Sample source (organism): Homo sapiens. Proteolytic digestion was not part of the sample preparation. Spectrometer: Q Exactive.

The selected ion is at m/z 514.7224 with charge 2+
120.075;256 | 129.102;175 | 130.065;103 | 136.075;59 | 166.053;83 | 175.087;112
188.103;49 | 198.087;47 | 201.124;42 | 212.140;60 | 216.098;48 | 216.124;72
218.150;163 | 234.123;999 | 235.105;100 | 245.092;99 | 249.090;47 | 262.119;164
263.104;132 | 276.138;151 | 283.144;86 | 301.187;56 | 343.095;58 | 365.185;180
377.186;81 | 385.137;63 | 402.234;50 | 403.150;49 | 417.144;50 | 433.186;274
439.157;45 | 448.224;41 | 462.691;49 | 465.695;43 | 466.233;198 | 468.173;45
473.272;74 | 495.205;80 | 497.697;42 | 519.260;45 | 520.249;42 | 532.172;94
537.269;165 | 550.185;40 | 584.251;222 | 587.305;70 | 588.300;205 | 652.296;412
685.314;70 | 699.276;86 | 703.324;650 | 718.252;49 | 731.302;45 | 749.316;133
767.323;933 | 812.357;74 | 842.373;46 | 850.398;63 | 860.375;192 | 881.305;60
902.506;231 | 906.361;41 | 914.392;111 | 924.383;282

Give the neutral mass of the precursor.
Evaluating 2 × (m/z − 1.00728) gives 1027.430 Da.

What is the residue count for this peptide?
Length: 9 residues.

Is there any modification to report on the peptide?
Yes, list oxidation on M7.

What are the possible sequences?
NFDDATM[+15.9949]KA, probability 99%

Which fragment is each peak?
- 234.123: a(2)
- 767.323: y(7)
- 703.324: y(7)-CH4SO
- 652.296: y(6)
- 588.300: y(6)-CH4SO
- 466.233: y(4)
- 365.185: y(3)
- 537.269: y(5)
- 262.119: b(2)
- 218.150: y(2)
- 276.138: internal M[+15.9949]K
- 749.316: y(7)-H2O
- 263.104: internal FD
- 914.392: y(8)
- 235.105: internal FD-CO
- 245.092: b(2)-NH3
- 377.186: internal TM[+15.9949]K
- 473.272: y(5)-CH4SO
- 850.398: y(8)-CH4SO
- 301.187: y(3)-CH4SO
- 402.234: y(4)-CH4SO
- 249.090: internal TM[+15.9949]
- 519.260: y(5)-H2O
- 201.124: y(2)-NH3
- 448.224: y(4)-H2O